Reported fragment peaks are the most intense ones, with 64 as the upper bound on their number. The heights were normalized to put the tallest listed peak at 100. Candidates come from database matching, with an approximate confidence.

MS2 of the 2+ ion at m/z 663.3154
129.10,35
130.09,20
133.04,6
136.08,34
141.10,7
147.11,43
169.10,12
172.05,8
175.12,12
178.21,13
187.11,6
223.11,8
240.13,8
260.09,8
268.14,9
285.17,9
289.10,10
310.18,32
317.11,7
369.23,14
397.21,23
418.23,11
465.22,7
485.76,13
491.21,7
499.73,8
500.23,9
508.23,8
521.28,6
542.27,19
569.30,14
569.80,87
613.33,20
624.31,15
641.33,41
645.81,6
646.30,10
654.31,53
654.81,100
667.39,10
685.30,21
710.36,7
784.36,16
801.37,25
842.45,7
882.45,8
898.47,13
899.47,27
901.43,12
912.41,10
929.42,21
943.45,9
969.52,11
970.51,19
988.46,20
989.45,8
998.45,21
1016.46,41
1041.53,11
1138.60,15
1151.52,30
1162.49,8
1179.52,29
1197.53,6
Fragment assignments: 147.11 = y1+ | 310.18 = y2+ | 397.21 = y3+ | 685.30 = y5+ | 784.36 = y6+ | 285.17 = b2+ | 542.27 = b4+ | 641.33 = b5+ | 801.37 = b6+ | 929.42 = b7+ | 465.22 = b7++ | 1016.46 = b8+ | 1179.52 = b9+ | 129.10 = y1-H2O+ | 130.09 = y1-NH3+ | 268.14 = b2-NH3+ | 624.31 = b5-NH3+ | 998.45 = b8-H2O+ | 499.73 = b8-H2O++ | 1162.49 = b9-NH3+ | 901.43 = a7+ | 988.46 = a8+ | 1151.52 = a9+ | 654.31 = prec-H2O++ | 289.10 = int C[+57.0215]Q | 133.04 = imm. C(cam) | 136.08 = imm. Y | 500.23 = b8-H2O++ M+1
Sequence: QRQEVC[+57.0215]QSYK
Estimated confidence: 99%
Mods: carbamidomethylation on C6; Elemental formula: C54H88N18O19S; Monoisotopic mass: 1324.6194 Da; Precursor mass error: -2.4 ppm; Explained intensity: 53%; Bonds covered: 7 of 9; Organism: Homo sapiens; Precursor neutral mass: 1324.616 Da; Stretches of unproven order: Q1-R2, Q3-E4

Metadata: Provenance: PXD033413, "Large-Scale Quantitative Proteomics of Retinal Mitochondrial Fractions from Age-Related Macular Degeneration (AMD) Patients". Derived from Homo sapiens. Experimental condition: material: retinal pigment epithelium, organelle-enriched fraction; clinical group: early AMD (Minnesota Grading System stage 2). Digestion of the proteins employed trypsin. MS/MS acquired on Orbitrap Fusion Lumos.